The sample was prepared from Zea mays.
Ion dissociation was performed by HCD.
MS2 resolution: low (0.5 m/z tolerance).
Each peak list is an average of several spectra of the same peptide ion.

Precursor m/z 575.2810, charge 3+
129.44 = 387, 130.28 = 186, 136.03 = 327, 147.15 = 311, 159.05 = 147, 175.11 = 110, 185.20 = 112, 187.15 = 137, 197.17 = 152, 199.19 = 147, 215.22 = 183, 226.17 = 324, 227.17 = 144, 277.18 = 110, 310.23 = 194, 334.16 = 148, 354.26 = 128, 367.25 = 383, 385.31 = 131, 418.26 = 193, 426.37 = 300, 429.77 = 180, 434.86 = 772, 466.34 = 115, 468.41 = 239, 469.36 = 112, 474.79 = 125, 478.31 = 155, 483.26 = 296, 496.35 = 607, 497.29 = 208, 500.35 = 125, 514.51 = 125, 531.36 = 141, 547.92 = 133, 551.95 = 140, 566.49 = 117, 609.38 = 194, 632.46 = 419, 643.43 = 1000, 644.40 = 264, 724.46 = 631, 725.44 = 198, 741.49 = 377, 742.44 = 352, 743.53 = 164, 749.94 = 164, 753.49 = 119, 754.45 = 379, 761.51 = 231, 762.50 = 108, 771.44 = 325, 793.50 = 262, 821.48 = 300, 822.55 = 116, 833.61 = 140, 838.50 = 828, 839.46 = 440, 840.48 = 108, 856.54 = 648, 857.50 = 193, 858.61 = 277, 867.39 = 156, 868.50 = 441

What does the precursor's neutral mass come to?
1722.821 Da, i.e. (m/z − 1.00728) × 3.

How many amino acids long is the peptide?
Peptide length = 14 residues.

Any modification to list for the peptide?
No, none to report.

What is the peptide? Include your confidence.
* ELDRIDNPQFEGYK 0.99

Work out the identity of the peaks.
136.03 [Y immonium]; 147.15 [y(1)]; 215.22 [a(2)]; 310.23 [y(2)]; 367.25 [y(3)]; 434.86 [y(7)++]; 468.41 [b(8)-H2O++]; 478.31 [y(4)-H2O]; 496.35 [y(4)]; 609.38 [b(5)-H2O]; 643.43 [y(5)]; 644.40 [y(5) isotope]; 724.46 [b(6)-H2O]; 741.49 [y(12)++]; 771.44 [y(6)]; 856.54 [b(7)]; 857.50 [b(7) isotope]; 868.50 [y(7)]

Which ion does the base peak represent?
At m/z 643.43: y(5), corresponding to the last 5 residues (FEGYK), charge 1+.